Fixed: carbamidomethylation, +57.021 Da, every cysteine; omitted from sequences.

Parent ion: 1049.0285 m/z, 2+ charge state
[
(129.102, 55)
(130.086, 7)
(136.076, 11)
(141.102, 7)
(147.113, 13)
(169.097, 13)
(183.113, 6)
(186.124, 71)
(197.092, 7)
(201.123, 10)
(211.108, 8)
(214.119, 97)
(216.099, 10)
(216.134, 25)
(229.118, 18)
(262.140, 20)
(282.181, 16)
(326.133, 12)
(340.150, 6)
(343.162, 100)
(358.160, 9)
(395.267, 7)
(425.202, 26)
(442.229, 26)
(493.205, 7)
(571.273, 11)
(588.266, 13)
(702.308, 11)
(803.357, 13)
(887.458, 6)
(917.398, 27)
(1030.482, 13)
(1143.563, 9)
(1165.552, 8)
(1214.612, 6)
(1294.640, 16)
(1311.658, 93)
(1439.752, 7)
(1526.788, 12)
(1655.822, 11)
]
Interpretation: NVEVESKPALINTNYYDK - secure, 99%
Modified residues: none; Formula: C93H145N23O32; Calculated monoisotopic mass: 2096.0426 Da; Mass error: -0.1 ppm; Intensity explained: 98%; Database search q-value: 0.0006; Protein's organism: Spodoptera frugiperda; Observed mass: 2096.042 Da
Annotated peaks: 129.10 y1-H2O; 130.09 y1-NH3; 136.08 imm. Y; 141.10 int PA-CO; 147.11 y1; 169.10 int PA; 186.12 a2; 197.09 b2-NH3; 201.12 int VE-CO; 211.11 int VE-H2O; 214.12 b2; 216.10 int NT; 216.13 int SK; 229.12 int VE; 262.14 y2; 282.18 int PAL; 326.13 b3-NH3; 340.15 int EVE-H2O; 343.16 b3; 358.16 int EVE; 395.27 int PALI; 425.20 y3; 442.23 b4; 493.21 int NTNY; 571.27 b5; 588.27 y4; 702.31 y5; 803.36 y6; 917.40 y7; 1030.48 y8; 1143.56 y9; 1214.61 y10; 1294.64 y11-NH3; 1311.66 y11; 1439.75 y12; 1526.79 y13; 1655.82 y14

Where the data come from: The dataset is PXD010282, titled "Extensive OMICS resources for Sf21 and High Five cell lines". Species listed for the study: Spodoptera frugiperda and Trichoplusia ni. Sample details: strain: Sf21; material: cells; extract: tryptic peptides, high pH reversed-phase prefractionated; method: MaxQuant Andromeda peak list, HCD FTMS. Proteolytic enzyme: trypsin. Note that fragments of known charge are reported as if singly charged.